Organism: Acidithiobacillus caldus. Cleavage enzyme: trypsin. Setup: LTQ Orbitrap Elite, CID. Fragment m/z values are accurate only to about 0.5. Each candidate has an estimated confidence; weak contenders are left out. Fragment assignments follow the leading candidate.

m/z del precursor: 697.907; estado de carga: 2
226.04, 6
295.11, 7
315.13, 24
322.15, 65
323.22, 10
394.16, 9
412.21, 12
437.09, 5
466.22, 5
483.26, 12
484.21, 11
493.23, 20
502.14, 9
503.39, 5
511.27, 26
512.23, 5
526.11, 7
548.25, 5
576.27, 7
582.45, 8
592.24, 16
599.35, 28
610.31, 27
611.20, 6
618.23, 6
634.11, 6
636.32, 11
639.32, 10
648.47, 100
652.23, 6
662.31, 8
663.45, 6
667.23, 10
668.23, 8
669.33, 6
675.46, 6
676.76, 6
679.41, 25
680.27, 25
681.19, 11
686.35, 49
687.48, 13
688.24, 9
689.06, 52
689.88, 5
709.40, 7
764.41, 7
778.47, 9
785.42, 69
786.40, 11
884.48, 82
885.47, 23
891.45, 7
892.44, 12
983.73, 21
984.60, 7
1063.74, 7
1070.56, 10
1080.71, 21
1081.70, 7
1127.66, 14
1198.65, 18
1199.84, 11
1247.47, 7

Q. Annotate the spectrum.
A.
315.13	y3+ +PAK
599.35	y6+ +GNL
686.35	y7+ +S
785.42	y8+ +V
884.48	y9+ +V
1070.56	y11+ +SV
1127.66	y12+ +G
1198.65	y13+ +A
648.47	y14++ +P
412.21	b5+
511.27	b6+ +V
610.31	b7+ +V
709.40	b8+ +V
1080.71	b12+
639.32	y14-H2O++
394.16	b5-H2O+
493.23	b6-H2O+
592.24	b7-H2O+
778.47	b9-H2O+
483.26	a6+
689.06	precursor-H2O++
512.23	b6+ 13C
611.20	b7+ 13C
687.48	y7+ 13C
786.40	y8+ 13C
885.47	y9+ 13C
1081.70	b12+ 13C
1199.84	y13+ 13C

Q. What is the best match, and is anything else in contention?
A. VPAGSVVVSGNLPAK
Conf.: secure
Other possibilities: none